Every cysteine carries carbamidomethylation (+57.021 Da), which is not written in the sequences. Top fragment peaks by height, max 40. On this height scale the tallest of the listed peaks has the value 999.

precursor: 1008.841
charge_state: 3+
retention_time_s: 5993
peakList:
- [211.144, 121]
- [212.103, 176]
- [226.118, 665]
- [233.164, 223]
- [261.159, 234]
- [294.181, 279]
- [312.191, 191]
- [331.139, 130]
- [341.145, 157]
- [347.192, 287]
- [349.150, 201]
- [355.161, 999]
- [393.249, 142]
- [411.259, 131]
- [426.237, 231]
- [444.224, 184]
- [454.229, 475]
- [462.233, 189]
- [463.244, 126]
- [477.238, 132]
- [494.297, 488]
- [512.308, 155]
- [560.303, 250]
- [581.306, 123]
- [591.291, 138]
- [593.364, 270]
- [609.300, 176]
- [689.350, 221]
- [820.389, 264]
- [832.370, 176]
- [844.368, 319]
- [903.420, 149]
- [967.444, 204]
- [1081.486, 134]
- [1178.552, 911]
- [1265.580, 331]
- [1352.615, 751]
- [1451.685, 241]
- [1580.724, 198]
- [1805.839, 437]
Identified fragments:
347.192 y3 +AEK
560.303 y5 +NV
689.350 y6 +E
820.389 y7 +M
967.444 y8 +F
1081.486 y9 +N
1178.552 y10 +P
1265.580 y11 +S
1352.615 y12 +S
1451.685 y13 +V
1580.724 y14 +E
1805.839 y16 +PQ
903.420 y16^2
261.159 b2 +LF
462.233 b4 +NS
609.300 b5 +F
444.224 b4-18
591.291 b5-18
233.164 a2
581.306 a5
211.144 PI internal
212.103 PN internal
226.118 PQ internal
294.181 PIT-18 internal
312.191 PIT internal
331.139 FNS-18 internal
349.150 FNS internal
355.161 PQE internal
411.259 PITV internal
426.237 TVPQ internal
454.229 VPQE internal
512.308 PITVT internal
First choice: LFNSFPITVTVPQEVSSPNFMENVAEK [near certain]
Calculated mass: 3023.4950 Da
Share of listed intensity explained: 84%
Cleavages seen: 15 of 26
Neutral mass: 3023.501 Da

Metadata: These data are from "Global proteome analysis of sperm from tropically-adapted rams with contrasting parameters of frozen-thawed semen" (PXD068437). Sampled organism(s): Ovis aries. Protease used: trypsin. Instrument | Q Exactive Plus.